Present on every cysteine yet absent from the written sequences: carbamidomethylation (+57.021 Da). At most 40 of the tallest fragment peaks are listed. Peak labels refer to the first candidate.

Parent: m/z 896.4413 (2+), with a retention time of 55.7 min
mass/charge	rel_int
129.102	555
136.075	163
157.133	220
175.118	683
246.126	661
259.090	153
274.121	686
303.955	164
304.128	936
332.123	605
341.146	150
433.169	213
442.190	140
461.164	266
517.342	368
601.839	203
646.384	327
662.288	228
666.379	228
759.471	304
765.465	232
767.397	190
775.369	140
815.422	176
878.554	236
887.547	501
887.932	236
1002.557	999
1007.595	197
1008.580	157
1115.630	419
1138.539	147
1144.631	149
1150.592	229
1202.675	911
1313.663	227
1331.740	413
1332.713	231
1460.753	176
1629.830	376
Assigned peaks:
ion	m/z
y1	175.118
y4	517.342
y5	646.384
y6	759.471
y7	887.547
y8	1002.557
y9	1115.630
y10	1202.675
y10++	601.839
y11	1331.740
y12	1460.753
b3	332.123
b4	461.164
a3	304.128
a4	433.169
precursor-NH3++	887.932
internal-EE	259.090
Y immonium	136.075
Possible identities:
  N[-17.0265]AYEESLDQLETLKR, 70%
Measured neutral mass: 1790.868 Da

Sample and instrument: Source organism: Mus musculus. enzyme=trypsin. MS instrument: Q Exactive HF | fragmentation: HCD.